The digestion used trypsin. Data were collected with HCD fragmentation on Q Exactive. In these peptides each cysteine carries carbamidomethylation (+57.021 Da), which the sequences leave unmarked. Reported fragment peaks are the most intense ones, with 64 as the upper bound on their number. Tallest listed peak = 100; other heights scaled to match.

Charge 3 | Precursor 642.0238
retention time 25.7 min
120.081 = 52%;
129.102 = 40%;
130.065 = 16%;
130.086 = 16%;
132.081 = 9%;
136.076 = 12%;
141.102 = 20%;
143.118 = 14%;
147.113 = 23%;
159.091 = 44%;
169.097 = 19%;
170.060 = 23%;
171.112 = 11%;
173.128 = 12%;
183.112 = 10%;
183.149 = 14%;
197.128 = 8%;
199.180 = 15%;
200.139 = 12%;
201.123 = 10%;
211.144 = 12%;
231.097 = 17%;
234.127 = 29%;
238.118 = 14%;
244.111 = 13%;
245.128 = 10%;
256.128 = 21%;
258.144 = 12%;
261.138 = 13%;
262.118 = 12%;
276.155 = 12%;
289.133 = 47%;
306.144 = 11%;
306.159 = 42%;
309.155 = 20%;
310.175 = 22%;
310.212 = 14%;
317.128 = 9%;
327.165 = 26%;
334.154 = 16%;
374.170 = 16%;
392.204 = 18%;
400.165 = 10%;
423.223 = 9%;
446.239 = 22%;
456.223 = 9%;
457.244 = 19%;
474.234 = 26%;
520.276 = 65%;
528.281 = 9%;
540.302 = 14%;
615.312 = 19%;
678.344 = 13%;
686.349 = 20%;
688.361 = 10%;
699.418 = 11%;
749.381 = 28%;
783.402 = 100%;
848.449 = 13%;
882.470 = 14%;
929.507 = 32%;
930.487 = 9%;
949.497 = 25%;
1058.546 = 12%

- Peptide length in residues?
  17 residues.

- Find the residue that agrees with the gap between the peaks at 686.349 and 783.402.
  That is a gap of 97.053, so it matches proline (P) (residue mass 97.053).

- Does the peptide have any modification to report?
  No reportable modification.

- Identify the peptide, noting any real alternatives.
  FNKPIVTEIVPASAFYK (0.99)

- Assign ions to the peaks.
  * 147.113 = y1
* 310.175 = y2
* 457.244 = y3
* 528.281 = y4
* 615.312 = y5
* 686.349 = y6
* 783.402 = y7
* 392.204 = y7 2+
* 882.470 = y8
* 262.118 = b2
* 699.418 = b6
* 929.507 = b8
* 129.102 = y1-H2O
* 130.086 = y1-NH3
* 256.128 = y4-NH3 2+
* 306.144 = int. SAF
* 310.212 = int. PIV
* 327.165 = int. PASA
* 474.234 = int. PASAF
* 540.302 = int. PIVTE
* 120.081 = immonium F
* 136.076 = immonium Y

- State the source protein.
  Peptide methionine sulfoxide reductase MsrA (msrA, Q1PYG1, Kuenenia stuttgartiensis), residues 185 to 201; the same sequence is also encoded elsewhere (other genes: 1).

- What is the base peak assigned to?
  For m/z 783.402, the assignment is y7: the last 7 residues (PASAFYK), charge 1+.

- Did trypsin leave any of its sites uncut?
  There are none.